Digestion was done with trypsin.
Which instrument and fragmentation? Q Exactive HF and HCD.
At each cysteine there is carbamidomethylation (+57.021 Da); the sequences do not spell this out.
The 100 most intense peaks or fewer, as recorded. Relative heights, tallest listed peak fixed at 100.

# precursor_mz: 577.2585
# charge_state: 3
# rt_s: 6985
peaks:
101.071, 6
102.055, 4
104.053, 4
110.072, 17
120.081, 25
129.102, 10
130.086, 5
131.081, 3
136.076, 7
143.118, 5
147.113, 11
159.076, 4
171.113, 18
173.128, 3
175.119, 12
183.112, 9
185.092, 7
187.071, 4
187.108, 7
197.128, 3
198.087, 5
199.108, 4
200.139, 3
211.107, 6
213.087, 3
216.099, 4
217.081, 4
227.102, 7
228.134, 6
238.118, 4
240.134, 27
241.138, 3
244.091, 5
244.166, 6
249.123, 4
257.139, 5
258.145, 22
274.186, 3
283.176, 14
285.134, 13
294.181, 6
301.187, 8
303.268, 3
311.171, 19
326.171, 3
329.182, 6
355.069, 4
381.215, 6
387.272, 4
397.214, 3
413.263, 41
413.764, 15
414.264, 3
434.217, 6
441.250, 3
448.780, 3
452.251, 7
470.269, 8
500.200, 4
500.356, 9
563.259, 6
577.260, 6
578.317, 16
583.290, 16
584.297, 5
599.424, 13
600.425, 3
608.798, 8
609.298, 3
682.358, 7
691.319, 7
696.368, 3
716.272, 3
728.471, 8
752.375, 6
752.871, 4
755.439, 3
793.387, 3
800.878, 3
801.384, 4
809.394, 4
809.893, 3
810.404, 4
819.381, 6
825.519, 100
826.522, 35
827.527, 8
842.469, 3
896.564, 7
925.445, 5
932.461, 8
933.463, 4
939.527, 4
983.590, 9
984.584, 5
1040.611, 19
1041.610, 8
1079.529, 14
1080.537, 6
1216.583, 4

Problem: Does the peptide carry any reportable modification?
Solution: No, there is none to report.

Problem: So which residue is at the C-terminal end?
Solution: The residue is lysine (K).

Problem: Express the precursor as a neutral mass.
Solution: 1728.754 Da = 3 × (m/z − 1.00728).

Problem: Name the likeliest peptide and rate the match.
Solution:
* ETADTDTADQVMASFK | very strong, 99%

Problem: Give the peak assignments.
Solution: [(147.11, "y_1"), (294.18, "y_2"), (381.22, "y_3"), (452.25, "y_4"), (583.29, "y_5"), (682.36, "y_6"), (925.45, "y_8"), (129.10, "y_1-H2O"), (130.09, "y_1-NH3"), (793.39, "y_7-NH3"), (1079.53, "y_10-H2O"), (213.09, "b_2-H2O"), (500.20, "b_5-H2O"), (716.27, "b_7-H2O"), (102.06, "a_1"), (577.26, "p 3+"), (101.07, "Q immonium"), (104.05, "M immonium"), (120.08, "F immonium"), (584.30, "y_5 isotope"), (1080.54, "y_10-H2O isotope")]
Apparently also in the isolation window: LGSAPEVLLVR (2+, m/z 577.35): b_2 171.11, y_1 175.12, b_3 258.15, y_2 274.19, b_4 329.18, y_3 387.27, y_4 500.36, y_5 599.42, y_6 728.47, y_7 825.52, y_9 983.59, y_10 1040.61